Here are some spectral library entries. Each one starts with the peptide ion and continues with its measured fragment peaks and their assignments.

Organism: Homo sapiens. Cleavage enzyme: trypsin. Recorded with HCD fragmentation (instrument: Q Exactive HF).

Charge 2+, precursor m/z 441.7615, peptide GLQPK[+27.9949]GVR
101.071 <42>[Imm-Q] 110.071 <3> 112.076 <4> 112.087 <2>[Imm-R-NH3]
115.087 <2> 120.081 <4> 129.102 <10> 130.086 <2>
136.075 <6> 143.118 <50>[a2] 147.113 <3> 157.133 <2>
158.092 <3>[y1-NH3] 171.113 <20>[b2] 175.119 <17>[y1] 183.076 <5>
188.139 <4> 203.066 <2> 209.092 <2> 219.769 <4>
254.150 <4>[int(PK[+27.9949])] 274.103 <2> 292.678 <9>[y5 2+] 299.171 <4>[b3]
331.208 <12>[y3] 347.703 <30> 365.182 <6> 487.298 <4>[y4]
496.251 <4> 566.340 <3> 567.324 <4>[y5-NH3] 584.297 <3>
584.351 <100>[y5] 584.405 <2> 609.333 <2>[b6] 613.367 <8>
682.385 <5> 694.397 <3> 695.381 <10>[y6-NH3] 712.410 <17>[y6]
Certainty: fairly confident